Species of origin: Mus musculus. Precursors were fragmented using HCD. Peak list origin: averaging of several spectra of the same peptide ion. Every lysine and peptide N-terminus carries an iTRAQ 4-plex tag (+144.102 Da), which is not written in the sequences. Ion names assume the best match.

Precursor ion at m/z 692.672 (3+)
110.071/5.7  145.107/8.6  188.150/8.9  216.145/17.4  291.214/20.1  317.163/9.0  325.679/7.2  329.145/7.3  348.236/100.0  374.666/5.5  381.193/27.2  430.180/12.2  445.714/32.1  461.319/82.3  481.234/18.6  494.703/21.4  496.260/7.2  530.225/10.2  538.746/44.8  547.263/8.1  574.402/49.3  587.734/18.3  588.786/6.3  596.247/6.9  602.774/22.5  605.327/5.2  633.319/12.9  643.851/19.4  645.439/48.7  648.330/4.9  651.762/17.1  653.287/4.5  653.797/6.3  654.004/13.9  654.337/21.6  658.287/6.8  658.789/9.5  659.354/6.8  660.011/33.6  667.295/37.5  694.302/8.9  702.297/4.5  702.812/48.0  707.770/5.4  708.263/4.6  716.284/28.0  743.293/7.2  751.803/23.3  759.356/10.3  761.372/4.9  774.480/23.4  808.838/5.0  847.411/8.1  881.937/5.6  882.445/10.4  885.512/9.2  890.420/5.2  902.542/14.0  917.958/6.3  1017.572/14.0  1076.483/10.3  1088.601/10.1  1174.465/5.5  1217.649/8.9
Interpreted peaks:
y1: 291.214
y2: 348.236
y3: 461.319
y4: 574.402
y5: 645.439
y6: 774.480
y7: 902.542
y8: 1017.572
y9: 1088.601
y10: 1217.649
b1: 216.145
b6^2+: 430.180
b7^2+: 494.703
b8^2+: 530.225
b9: 1174.465
b9^2+: 587.734
b10^2+: 651.762
b11^2+: 716.284
b12^2+: 751.803
y7-NH3: 885.512
y15-H3PO4^2+: 881.937
b4-H3PO4: 496.260
b5-H3PO4: 633.319
b5-H3PO4^2+: 317.163
b6-H3PO4: 761.372
b6-H3PO4^2+: 381.193
b7-H3PO4: 890.420
b7-H3PO4^2+: 445.714
b8-H3PO4^2+: 481.234
b9-H3PO4: 1076.483
b9-H3PO4^2+: 538.746
b10-H3PO4^2+: 602.774
b11-H3PO4^2+: 667.295
b11-NH3^2+: 707.770
b12-H3PO4^2+: 702.812
b12-NH3^2+: 743.293
b13-H3PO4^2+: 759.356
a1: 188.150
precursor-H3PO4^3+: 660.011
int. QEA: 329.145
Imm-H: 110.071
cleaved tag: 145.107
b11-NH3^2+ M+1: 708.263
y15-H3PO4^2+ M+1: 882.445
Best candidate: APS(ph)NHQEADQEALLGK, near certain, 99%
Formula: C79[13C]6H139N24[15N]2O32P
Calculated mass: 2074.9928 Da
Bonds covered: 11 of 15
Taxon: Mus musculus
Order taken from the database: P2-Q6